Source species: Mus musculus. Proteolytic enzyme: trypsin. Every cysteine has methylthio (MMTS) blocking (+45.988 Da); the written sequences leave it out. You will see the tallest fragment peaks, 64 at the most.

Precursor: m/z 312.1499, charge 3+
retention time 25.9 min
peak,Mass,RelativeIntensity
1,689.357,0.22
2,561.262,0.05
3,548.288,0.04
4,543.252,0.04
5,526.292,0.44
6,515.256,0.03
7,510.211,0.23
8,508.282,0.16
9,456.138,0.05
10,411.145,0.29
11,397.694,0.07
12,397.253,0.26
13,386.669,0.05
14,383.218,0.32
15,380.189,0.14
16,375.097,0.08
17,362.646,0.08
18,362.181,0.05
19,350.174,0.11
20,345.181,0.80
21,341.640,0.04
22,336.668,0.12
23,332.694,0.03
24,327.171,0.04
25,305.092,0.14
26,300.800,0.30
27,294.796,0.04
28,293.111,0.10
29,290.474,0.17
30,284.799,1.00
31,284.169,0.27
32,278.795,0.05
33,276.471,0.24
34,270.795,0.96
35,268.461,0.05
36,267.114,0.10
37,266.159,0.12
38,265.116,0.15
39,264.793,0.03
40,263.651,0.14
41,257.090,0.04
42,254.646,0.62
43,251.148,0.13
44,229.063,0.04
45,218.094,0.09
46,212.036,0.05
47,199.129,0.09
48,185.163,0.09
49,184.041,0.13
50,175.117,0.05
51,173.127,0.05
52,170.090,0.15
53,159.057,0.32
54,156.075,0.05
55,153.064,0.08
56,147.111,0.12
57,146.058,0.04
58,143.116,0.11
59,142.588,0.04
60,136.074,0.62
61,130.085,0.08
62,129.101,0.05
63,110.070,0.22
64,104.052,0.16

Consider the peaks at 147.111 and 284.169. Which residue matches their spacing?
The spacing of 137.058 matches histidine (H), whose residue mass is 137.059.

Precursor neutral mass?
Mass (neutral) 933.428 Da, computed as (m/z − 1.00728) × 3.

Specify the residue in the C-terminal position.
K = lysine.

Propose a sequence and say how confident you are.
NMYELHK (confident)

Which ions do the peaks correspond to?
mz,ion
147.111,y1
284.169,y2
142.588,y2²⁺
397.253,y3
199.129,y3²⁺
526.292,y4
263.651,y4²⁺
689.357,y5
345.181,y5²⁺
129.101,y1-H2O
130.085,y1-NH3
266.159,y2-H2O
508.282,y4-H2O
254.646,y4-H2O²⁺
336.668,y5-NH3²⁺
229.063,b2-NH3
218.094,a2
251.148,int(LH)
265.116,int(YE-CO)
293.111,int(YE)
362.181,int(ELH-H2O)
380.189,int(ELH)
543.252,int(YELH)
104.052,imm(M)
110.070,imm(H)
136.074,imm(Y)

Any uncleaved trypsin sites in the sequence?
The peptide contains none.

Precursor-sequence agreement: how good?
The m/z calculates to 312.1532, so the error is -10.6 ppm.

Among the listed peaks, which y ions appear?
y1, y2, y3, y4 and y5.